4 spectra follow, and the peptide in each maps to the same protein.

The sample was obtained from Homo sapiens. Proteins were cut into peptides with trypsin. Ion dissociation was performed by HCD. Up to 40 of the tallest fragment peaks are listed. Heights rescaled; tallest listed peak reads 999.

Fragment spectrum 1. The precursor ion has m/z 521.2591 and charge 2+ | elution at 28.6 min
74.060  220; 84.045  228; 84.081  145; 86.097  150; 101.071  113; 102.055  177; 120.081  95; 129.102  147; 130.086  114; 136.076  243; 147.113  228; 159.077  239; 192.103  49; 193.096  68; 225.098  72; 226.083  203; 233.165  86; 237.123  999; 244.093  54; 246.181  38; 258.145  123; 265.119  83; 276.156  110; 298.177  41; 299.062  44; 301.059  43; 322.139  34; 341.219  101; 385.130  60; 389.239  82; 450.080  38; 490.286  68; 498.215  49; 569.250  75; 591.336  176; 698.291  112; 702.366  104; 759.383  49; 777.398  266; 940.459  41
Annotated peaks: [(74.06, "a1+"), (84.05, "imm E-H2O"), (84.08, "imm K-NH3"), (86.10, "imm L/I"), (102.06, "imm E"), (129.10, "y1-H2O+"), (130.09, "y1-NH3+"), (136.08, "imm Y"), (147.11, "y1+"), (237.12, "a2+"), (258.15, "y2-H2O+"), (265.12, "b2+"), (276.16, "y2+"), (389.24, "y3+"), (490.29, "y4+"), (591.34, "y5+"), (759.38, "y6-H2O+"), (777.40, "y6+"), (940.46, "y7+")]
Likeliest peptide: TYE[Carbamidomethyl]TTLEK
Confidence: 90%
Competing matches: none

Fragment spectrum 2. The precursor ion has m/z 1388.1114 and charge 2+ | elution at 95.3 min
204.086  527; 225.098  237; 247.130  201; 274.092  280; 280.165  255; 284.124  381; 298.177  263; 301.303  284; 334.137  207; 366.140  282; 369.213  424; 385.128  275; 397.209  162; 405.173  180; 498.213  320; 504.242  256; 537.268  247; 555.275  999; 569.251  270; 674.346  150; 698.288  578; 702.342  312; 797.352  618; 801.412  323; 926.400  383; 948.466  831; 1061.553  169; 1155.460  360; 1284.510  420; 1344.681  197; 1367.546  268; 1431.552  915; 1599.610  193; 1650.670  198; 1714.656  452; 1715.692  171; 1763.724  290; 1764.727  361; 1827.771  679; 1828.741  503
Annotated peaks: [(225.10, "b2+"), (247.13, "y2+"), (280.17, "int LPS-H2O"), (284.12, "int PAD"), (298.18, "int LPS"), (334.14, "int ADF"), (369.21, "int PSLA"), (385.13, "b3+"), (397.21, "int PADL"), (405.17, "int AADF"), (498.21, "b4+"), (555.28, "int PSLAAD"), (569.25, "b5+"), (698.29, "b6+"), (797.35, "b7+"), (926.40, "b8+"), (948.47, "y9+"), (1061.55, "y10+"), (1155.46, "b10+"), (1284.51, "b11+"), (1344.68, "y13+"), (1367.55, "b12-CH4SO+"), (1431.55, "b12+"), (1599.61, "b14+"), (1650.67, "b15-CH4SO+"), (1714.66, "b15+"), (1827.77, "b16+")]
Likeliest peptide: SHC[Carbamidomethyl]IAEVENDEM[Oxidation]PADLPSLAADFVE
Confidence: 99%
Competing matches: none

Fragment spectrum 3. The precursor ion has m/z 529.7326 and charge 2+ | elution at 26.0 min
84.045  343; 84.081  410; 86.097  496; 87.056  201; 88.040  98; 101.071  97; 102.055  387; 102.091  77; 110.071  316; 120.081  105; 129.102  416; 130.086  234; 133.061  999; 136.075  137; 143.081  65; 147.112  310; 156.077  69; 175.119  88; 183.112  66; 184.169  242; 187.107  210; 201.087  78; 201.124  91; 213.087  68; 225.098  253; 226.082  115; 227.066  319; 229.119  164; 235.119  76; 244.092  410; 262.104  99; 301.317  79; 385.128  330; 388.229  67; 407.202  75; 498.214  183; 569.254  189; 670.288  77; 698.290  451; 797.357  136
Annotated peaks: [(84.05, "imm E-H2O"), (86.10, "imm L/I"), (87.06, "imm N"), (102.06, "imm E"), (110.07, "imm H"), (133.06, "y1+"), (201.09, "int AE"), (201.12, "int EV-CO"), (225.10, "b2+"), (229.12, "int EV"), (244.09, "y2-H2O+"), (262.10, "y2+"), (385.13, "b3+"), (498.21, "b4+"), (569.25, "b5+"), (698.29, "b6+"), (797.36, "b7+")]
Likeliest peptide: SHC[Carbamidomethyl]IAEVEN
Confidence: 99%
Competing matches: none

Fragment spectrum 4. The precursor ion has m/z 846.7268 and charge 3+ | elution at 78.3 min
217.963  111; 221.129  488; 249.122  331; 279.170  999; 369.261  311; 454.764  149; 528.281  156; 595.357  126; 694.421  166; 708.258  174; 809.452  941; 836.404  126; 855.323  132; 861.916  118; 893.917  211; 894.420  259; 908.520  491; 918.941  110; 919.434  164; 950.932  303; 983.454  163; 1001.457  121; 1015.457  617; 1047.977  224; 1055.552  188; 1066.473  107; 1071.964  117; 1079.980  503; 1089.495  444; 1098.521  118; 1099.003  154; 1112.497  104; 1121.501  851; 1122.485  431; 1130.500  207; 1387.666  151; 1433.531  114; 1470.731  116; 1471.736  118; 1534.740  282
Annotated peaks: [(221.13, "int TF-CO"), (249.12, "int TF"), (279.17, "y2+"), (369.26, "b3+"), (454.76, "b8++"), (528.28, "b9++"), (595.36, "b5+"), (694.42, "b6+"), (809.45, "b7+"), (836.40, "b14++"), (893.92, "b15++"), (894.42, "b15++ 13C"), (908.52, "b8+"), (950.93, "b16++"), (1015.46, "b17++"), (1055.55, "b9+"), (1079.98, "b18++"), (1121.50, "b19-H2O++"), (1130.50, "b19++"), (1387.67, "b12+"), (1470.73, "b13-CH4SO+"), (1471.74, "b13-CH4SO+ 13C"), (1534.74, "b13+")]
Likeliest peptide: LVRPEVDVM[Oxidation]C[Carbamidomethyl]TAFHDNEETFL
Confidence: 99%
Competing matches: none

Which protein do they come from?
Albumin (ALB, P02768).

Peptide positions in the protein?
LVRPEVDVMCTAFHDNEETFL (139-159), SHCIAEVEN (311-319), SHCIAEVENDEMPADLPSLAADFVE (311-335), TYETTLEK (376-383).

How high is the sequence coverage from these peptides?
9% of the sequence (54 out of 609 residues).